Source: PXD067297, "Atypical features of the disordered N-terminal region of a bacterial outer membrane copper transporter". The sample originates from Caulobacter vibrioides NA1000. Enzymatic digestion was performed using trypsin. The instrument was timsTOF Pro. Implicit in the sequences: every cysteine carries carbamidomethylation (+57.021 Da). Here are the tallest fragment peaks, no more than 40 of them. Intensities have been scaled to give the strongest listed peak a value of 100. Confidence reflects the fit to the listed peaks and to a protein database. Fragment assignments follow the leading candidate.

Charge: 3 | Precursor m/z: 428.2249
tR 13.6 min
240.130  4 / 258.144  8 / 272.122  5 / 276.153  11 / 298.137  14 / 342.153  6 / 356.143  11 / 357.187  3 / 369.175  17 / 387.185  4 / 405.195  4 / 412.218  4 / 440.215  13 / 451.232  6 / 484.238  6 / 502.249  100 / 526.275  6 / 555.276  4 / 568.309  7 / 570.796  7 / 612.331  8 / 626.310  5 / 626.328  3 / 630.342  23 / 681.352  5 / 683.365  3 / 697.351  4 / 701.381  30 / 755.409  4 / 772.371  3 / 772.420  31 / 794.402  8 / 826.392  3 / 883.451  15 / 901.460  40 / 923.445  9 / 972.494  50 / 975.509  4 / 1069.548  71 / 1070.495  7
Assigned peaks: 298.137 = int. PAE, 357.187 = y9^3, 369.175 = int. APAE, 451.232 = y7^2, 526.275 = y9-H2O^2, 570.796 = y10^2, 772.420 = y6, 883.451 = y7-H2O, 901.460 = y7, 972.494 = y8, 1069.548 = y9
Peptide: AAAPAERGPTWR
ID confidence: 90%
Competing matches: none found
Molecular formula: C56H87N19O16
Explained intensity: 46%
Species: Caulobacter vibrioides
Order not shown by the fragments: R7-R12